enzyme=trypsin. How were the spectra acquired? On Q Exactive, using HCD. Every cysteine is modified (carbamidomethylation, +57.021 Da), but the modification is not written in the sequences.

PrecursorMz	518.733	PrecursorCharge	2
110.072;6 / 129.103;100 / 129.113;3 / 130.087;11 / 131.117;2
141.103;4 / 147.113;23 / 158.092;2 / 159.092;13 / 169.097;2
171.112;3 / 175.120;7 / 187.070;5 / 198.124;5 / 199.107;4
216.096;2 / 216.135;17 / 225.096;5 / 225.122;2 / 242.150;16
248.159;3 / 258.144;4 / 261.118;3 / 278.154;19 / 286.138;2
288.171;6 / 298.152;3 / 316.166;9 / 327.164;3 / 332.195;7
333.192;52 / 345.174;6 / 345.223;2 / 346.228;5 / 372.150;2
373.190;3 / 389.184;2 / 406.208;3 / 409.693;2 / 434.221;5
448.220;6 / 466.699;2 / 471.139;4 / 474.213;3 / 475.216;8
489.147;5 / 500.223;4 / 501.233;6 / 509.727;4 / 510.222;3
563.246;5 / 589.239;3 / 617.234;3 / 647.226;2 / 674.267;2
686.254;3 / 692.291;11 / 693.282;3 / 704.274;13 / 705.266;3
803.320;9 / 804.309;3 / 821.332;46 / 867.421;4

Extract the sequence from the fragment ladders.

The neutral mass calculated from the precursor m/z 518.733 and charge 2+ is 1035.451 Da.

y series read C-terminus first; origin at water plus a proton (19.018):
y1 147.113: +128.095 = K
y2 333.192: +186.079 = W
y3 448.220: +115.028 = D
y4 563.246: +115.026 = D
y5 692.291: +129.045 = E
y6 821.332: +129.041 = E
Last y ion to whole peptide (MH+): 215.13 = perhaps K + S (order unknown)

b-ion series, N-terminus onward, starting at 1.007 (a proton):
b2 216.135: +215.128 = perhaps K + S (order unknown)
b3 345.174: +129.039 = E
b4 474.213: +129.039 = E
b5 589.239: +115.026 = D
b6 704.274: +115.035 = D
Taking water and the last b ion from MH+ leaves 314.17 = perhaps K + W (order unknown)

Putting the steps together: <gap 215.128>EEDDWK. This is not a full sequence.

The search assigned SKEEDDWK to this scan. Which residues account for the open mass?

SK accounts for the 215.128 gap (calc. 215.127).
Whole peptide: calculated 1035.451 Da, measured 1035.451.

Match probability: 99%
Matched peaks:
y1-H2O+ 129.103
y1-NH3+ 130.087
y1+ 147.113
imm(W) 159.092
b2-H2O+ 198.124
b2-NH3+ 199.107
b2+ 216.135
internal KE 258.144
y2-NH3+ 316.166
b3-H2O+ 327.164
y2+ 333.192
b3+ 345.174
y3+ 448.220
y7-NH3++ 466.699
b4+ 474.213
y7++ 475.216
internal EEDD 489.147
p-H2O++ 509.727
p-NH3++ 510.222
y4+ 563.246
b5+ 589.239
y5+ 692.291
b6+ 704.274
y6-H2O+ 803.320
y6-NH3+ 804.309
y6+ 821.332